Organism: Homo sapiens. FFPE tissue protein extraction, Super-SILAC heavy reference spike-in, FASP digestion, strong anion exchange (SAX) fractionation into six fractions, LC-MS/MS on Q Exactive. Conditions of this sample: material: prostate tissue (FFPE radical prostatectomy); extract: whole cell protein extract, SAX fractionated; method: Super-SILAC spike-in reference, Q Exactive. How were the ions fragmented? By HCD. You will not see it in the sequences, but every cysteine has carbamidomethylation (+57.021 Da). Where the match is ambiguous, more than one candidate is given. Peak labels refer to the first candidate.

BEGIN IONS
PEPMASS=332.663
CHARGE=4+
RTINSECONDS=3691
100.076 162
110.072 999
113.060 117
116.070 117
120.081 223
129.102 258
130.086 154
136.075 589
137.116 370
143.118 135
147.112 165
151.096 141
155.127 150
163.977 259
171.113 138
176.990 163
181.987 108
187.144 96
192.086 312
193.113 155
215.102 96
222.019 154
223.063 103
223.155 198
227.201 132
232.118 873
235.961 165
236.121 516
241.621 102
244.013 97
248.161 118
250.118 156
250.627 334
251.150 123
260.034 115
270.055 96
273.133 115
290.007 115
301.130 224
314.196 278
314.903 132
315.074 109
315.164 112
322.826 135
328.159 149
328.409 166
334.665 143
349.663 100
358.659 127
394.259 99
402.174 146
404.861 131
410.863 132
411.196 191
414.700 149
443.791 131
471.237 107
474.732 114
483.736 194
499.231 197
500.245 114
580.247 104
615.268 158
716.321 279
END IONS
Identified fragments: 147.112 [y1], 248.161 [y2], 193.113 [y3++], 500.245 [y4], 250.627 [y4++], 615.268 [y5], 716.321 [y6], 358.659 [y6++], 483.736 [y8++], 322.826 [y8+++], 410.863 [y10+++], 499.231 [b4], 250.118 [b4++], 414.700 [b7++], 129.102 [y1-H2O], 130.086 [y1-NH3], 116.070 [y2-NH3++], 241.621 [y4-H2O++], 349.663 [y6-H2O++], 474.732 [y8-H2O++], 171.113 [a2], 471.237 [a4], 328.159 [parent-H2O++++], 328.409 [parent-NH3++++], 223.155 [int. HI-CO], 251.150 [int. HI], 273.133 [int. YH-CO], 301.130 [int. YH], 402.174 [int. TYH], 110.072 [immonium H], 136.075 [immonium Y], 411.196 [y10+++ 13C]
First choice: PTYHITDDHTK
Match probability: 99%
Elemental formula: C58H86N16O20
Calculated monoisotopic mass: 1326.6204 Da
Intensity explained: 52%
Taxon: Homo sapiens
Stretches of unproven order: T2-Y3